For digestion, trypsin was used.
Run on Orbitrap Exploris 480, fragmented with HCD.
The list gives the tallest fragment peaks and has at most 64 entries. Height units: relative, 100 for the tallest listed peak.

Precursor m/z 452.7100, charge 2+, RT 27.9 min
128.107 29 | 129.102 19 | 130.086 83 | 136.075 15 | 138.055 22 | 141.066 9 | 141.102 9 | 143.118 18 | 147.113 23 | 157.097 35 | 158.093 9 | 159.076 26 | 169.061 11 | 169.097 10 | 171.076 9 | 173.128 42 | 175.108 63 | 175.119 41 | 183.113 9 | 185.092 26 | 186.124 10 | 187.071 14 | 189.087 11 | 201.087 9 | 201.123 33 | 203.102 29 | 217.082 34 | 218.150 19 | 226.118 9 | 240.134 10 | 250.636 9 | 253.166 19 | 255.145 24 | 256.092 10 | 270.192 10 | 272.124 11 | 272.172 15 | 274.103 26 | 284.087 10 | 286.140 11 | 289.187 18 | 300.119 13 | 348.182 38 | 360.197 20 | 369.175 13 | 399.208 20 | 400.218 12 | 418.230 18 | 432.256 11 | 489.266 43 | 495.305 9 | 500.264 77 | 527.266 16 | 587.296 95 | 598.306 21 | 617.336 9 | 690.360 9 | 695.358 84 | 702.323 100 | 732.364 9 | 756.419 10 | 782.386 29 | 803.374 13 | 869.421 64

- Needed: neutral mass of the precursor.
  (m/z − 1.00728) × 2 = 903.405 Da.

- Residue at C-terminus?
  The residue is arginine (R).

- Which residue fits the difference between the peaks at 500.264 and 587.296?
  The step is 87.032; serine (S) has residue mass 87.032 and matches it.

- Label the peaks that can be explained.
  175.119 is y1 | 272.172 is y2 | 500.264 is y4 | 250.636 is y4++ | 587.296 is y5 | 702.323 is y6 | 803.374 is y7 | 203.102 is b2 | 158.093 is y1-NH3 | 255.145 is y2-NH3 | 185.092 is b2-H2O | 300.119 is b3-H2O | 175.108 is a2

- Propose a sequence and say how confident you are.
  TTDSPMPR
Probability: 0.90